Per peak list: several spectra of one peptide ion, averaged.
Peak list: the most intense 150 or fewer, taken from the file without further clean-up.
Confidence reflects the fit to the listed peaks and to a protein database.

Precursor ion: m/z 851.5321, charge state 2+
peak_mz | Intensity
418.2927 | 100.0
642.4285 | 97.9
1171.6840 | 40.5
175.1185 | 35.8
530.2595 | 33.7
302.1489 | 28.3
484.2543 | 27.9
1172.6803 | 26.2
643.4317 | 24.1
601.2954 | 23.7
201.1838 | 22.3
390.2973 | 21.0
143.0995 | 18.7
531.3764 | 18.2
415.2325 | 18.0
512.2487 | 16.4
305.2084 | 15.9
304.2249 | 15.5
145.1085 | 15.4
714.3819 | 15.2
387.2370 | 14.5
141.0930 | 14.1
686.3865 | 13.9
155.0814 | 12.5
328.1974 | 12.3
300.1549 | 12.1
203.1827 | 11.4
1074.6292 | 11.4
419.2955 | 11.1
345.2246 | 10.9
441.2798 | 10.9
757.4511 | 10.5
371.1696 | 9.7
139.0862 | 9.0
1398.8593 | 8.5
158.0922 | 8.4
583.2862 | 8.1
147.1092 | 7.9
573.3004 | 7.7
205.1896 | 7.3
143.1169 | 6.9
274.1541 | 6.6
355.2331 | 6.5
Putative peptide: (itraq8)-LLPGFLDAIIGIR (near certain, 99%)
Modifications: an iTRAQ 8-plex tag on the N-terminus
Chemical formula: C74[13C]7H136N19[15N]O19
Intensity explained: 70%
Cleavages seen: 7 of 12
From protein: Trigger factor-like protein TIG, Chloroplastic (TIG, Q8S9L5)
Position in protein: 311-323
Protein's organism: Arabidopsis thaliana
Order not shown by the fragments: G4-L6, A8-I10, G11-I12
Peak identities: internal PG at 155.0814 | y1-NH3 at 158.0922 | y1 at 175.1185 | internal LDA at 300.1549 | internal PGF at 302.1489 | whole tag at 305.2084 | y3-NH3 at 328.1974 | y3 at 345.2246 | internal AIIG at 355.2331 | a1 at 390.2973 | internal LPGF at 415.2325 | b1 at 418.2927 | b1 isotope at 419.2955 | y4-NH3 at 441.2798 | internal PGFLD at 530.2595 | b2 at 531.3764 | internal PGFLDA at 601.2954 | y6 at 642.4285 | y6 isotope at 643.4317 | y7 at 757.4511 | y10 at 1074.6292 | y11 at 1171.6840 | y11 isotope at 1172.6803

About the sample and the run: The sample analysed here came from Arabidopsis thaliana. Fragmented using HCD.